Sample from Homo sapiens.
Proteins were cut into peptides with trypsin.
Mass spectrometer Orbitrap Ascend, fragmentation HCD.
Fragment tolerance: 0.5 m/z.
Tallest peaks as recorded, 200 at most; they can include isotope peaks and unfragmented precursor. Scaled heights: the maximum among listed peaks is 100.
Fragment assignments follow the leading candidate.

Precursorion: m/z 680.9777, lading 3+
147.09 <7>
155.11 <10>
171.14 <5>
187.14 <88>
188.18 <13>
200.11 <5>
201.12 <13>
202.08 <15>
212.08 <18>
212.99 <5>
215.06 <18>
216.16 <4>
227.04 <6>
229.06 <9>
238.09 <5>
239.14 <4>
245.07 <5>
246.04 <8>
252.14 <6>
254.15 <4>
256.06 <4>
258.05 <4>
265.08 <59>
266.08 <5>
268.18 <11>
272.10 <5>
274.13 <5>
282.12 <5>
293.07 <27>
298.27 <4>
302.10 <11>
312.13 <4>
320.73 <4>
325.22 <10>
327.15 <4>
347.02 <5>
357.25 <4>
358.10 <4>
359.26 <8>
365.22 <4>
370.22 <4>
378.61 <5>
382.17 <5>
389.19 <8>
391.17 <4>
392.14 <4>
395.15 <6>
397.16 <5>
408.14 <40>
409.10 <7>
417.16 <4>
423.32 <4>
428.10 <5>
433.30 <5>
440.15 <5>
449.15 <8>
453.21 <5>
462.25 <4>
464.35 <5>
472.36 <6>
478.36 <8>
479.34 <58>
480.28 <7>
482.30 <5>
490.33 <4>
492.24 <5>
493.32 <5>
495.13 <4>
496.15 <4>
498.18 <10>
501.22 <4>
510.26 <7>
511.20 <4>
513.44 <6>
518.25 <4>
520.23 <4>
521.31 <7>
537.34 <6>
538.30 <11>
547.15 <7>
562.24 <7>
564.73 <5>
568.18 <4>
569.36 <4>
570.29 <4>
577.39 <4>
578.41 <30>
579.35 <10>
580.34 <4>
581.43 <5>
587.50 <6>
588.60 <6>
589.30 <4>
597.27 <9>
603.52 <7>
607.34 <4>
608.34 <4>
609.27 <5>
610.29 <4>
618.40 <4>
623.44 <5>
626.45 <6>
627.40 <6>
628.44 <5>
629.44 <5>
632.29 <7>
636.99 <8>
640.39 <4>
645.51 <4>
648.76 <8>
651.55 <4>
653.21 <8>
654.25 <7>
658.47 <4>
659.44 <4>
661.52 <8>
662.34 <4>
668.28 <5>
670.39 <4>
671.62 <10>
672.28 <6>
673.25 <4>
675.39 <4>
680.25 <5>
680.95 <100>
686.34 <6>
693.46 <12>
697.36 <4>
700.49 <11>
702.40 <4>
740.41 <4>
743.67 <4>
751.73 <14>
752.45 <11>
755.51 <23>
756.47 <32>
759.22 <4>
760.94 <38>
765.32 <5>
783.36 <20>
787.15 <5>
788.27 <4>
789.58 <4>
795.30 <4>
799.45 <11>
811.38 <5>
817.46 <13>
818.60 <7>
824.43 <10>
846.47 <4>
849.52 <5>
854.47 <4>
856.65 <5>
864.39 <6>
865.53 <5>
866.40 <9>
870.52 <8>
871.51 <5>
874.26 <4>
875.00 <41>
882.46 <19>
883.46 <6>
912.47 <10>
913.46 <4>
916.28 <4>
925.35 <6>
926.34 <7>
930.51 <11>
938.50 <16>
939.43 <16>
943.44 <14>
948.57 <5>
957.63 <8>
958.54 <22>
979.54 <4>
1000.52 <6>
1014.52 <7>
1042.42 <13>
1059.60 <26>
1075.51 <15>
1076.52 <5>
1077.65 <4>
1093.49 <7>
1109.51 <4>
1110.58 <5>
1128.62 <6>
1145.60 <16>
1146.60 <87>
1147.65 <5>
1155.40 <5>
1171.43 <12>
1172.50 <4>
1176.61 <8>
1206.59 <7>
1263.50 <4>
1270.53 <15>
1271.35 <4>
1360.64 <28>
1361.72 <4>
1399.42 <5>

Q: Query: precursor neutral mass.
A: From (m/z − 1.00728) × 3 we get 2039.911 Da.

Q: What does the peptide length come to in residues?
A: Peptide length = 17 residues.

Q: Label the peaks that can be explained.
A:
155.11,y1
268.18,y2
382.17,y3
479.34,y4
578.41,y5
693.46,y6
824.43,y7
938.50,y8
1075.51,y9
538.30,y9++
1176.61,y10
632.29,y11++
1360.64,y12
760.94,y13++
817.46,y14++
875.00,y15++
293.07,b2
408.14,b3
521.31,b4
930.51,y16-H2O++
265.08,a2
653.21,a5
409.10,b3 isotope
480.28,y4 isotope
579.35,y5 isotope
1076.52,y9 isotope
1361.72,y12 isotope

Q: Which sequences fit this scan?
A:
1) YEDIC(cam)PSTHNMDVPNIK(+8), confident, 99%

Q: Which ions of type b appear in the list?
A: b2, b3 and b4.

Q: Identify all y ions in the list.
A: y1, y2, y3, y4, y5, y6, y7, y8, y9, y10, y11, y12, y13, y14 and y15.

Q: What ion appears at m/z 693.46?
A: The peak at m/z 693.46 belongs to y6, i.e. the last 6 residues (DVPNIK), charge 1+.